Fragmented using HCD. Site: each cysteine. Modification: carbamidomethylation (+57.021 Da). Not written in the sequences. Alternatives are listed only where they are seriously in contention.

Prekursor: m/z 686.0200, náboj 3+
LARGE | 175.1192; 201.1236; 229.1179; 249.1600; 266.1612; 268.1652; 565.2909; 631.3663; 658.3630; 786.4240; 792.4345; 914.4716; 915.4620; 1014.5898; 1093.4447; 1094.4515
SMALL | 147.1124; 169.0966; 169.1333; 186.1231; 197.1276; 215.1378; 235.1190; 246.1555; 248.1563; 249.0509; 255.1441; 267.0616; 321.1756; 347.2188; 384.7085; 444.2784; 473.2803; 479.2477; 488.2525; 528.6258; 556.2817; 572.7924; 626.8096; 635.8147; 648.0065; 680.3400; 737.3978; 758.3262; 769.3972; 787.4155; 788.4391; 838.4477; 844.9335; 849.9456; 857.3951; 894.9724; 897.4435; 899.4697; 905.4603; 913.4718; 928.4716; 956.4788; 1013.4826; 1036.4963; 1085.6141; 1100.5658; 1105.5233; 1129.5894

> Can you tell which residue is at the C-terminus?
Arginine, symbol R.

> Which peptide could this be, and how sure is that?
DLEDERVVGKEQGQNLAR 99%

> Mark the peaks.
175.1192 → y1
186.1231 → internal GK
201.1236 → a2
229.1179 → b2
246.1555 → y2
321.1756 → y6-NH3^2
473.2803 → y4
626.8096 → b11-H2O^2
635.8147 → b11^2
658.3630 → y6
680.3400 → precursor-NH3^3
758.3262 → b6
769.3972 → y7-NH3
786.4240 → y7
792.4345 → y14^2
849.9456 → y15^2
857.3951 → b7
897.4435 → y8-H2O
905.4603 → y16-H2O^2
914.4716 → y16^2
915.4620 → y8
928.4716 → a8
956.4788 → b8
1013.4826 → b9
1100.5658 → y10